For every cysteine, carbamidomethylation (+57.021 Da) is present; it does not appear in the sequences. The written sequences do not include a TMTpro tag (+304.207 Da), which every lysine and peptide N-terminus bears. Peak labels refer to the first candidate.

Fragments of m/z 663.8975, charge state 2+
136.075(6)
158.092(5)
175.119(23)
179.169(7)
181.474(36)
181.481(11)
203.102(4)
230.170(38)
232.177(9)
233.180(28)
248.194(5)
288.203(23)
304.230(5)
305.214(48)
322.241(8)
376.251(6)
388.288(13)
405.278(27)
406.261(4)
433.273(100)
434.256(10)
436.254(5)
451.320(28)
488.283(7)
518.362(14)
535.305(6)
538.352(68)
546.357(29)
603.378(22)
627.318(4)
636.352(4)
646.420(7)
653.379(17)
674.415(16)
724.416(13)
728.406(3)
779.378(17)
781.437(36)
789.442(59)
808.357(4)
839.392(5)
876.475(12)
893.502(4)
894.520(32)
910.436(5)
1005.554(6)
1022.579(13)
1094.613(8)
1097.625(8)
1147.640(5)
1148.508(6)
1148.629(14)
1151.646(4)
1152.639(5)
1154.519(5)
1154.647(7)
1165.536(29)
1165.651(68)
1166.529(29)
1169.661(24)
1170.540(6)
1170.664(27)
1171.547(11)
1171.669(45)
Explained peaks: {"451.32": "y1 +K", "538.35": "y2 +S", "653.38": "y3 +D", "724.42": "y4 +A", "781.44": "y5 +G", "894.52": "y6 +L", "433.27": "b1 +Q", "546.36": "b2 +L", "603.38": "b3 +G", "674.42": "b4 +A", "789.44": "b5 +D", "876.48": "b6 +S", "636.35": "y3-NH3", "405.28": "a1", "518.36": "a2", "646.42": "a4", "305.21": "intact tag"}
Best candidate: QLGADSK
Assignment confidence: high
Close rivals: n/a
Modified residues: only the fixed ones
Elemental formula: C45[13C]14H101N11[15N]4O18
Precursor error: +0.3 ppm
Share of listed intensity explained: 46%
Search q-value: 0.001
Order not fixed by the main ion series: none

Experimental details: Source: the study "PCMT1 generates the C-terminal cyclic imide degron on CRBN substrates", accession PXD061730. The study covers Homo sapiens and Mus musculus. The sample: run type: fraction series; material: hippocampus; tmt channels: wild type and Crbn knockout mice (4 each); fraction: 4. Cleaved with trypsin. Instrument used: Orbitrap Eclipse. Fragmentation used: HCD.